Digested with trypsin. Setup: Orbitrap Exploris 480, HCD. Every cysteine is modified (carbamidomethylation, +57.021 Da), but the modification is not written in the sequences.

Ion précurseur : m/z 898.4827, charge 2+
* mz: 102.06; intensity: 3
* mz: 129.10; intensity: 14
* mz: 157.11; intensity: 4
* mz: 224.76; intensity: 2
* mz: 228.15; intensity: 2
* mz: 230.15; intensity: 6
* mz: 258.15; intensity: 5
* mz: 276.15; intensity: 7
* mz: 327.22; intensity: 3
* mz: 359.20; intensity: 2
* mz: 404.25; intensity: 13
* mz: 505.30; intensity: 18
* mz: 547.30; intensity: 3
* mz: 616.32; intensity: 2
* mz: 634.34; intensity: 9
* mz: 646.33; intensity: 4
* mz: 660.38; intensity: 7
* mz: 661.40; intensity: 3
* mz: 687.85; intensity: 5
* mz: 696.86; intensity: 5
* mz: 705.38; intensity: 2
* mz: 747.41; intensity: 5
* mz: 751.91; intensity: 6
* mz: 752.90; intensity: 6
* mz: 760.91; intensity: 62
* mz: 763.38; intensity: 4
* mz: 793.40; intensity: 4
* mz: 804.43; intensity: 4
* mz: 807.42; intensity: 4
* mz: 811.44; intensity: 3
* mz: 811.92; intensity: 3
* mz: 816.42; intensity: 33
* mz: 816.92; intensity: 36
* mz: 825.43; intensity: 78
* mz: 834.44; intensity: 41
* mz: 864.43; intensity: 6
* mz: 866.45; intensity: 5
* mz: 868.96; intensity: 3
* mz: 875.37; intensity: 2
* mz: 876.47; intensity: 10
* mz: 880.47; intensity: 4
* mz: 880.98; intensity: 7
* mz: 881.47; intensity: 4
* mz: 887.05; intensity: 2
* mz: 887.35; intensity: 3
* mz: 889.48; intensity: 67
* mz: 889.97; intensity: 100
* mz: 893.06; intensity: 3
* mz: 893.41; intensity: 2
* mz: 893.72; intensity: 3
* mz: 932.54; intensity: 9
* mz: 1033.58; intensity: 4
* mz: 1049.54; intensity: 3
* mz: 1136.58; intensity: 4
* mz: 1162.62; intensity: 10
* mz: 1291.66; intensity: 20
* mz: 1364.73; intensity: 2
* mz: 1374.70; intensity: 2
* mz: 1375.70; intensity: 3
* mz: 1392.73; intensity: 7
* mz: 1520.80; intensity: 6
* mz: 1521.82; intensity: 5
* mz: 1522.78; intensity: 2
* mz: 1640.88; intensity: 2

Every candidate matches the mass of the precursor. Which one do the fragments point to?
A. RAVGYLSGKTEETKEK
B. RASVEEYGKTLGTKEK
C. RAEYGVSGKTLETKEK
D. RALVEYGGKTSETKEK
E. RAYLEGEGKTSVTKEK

A = RAVGYLSGKTEETKEK. Matched b and y ions by option: 24 for A, 11 for B, 17 for C, 13 for D and 11 for E.

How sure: confident, 99%
Matched peaks:
y2	276.15
y3	404.25
y4	505.30
y5	634.34
y6	763.38
y7	864.43
y9	1049.54
y10	1136.58
b2	228.15
b3	327.22
b5	547.30
b6	660.38
b7	747.41
b8	804.43
b9	932.54
b10	1033.58
b11	1162.62
b12	1291.66
b12++	646.33
b13	1392.73
b13++	696.86
b14	1520.80
b14++	760.91
b15++	825.43
y1-H2O	129.10
y2-H2O	258.15
y5-H2O	616.32
y15-NH3++	811.92
b13-H2O	1374.70
b13-NH3	1375.70
b13-H2O++	687.85
b14-H2O++	751.91
b15-H2O++	816.42
b15-NH3++	816.92
prec-H2O++	889.48
prec-NH3++	889.97
KT internal	230.15
E immonium	102.06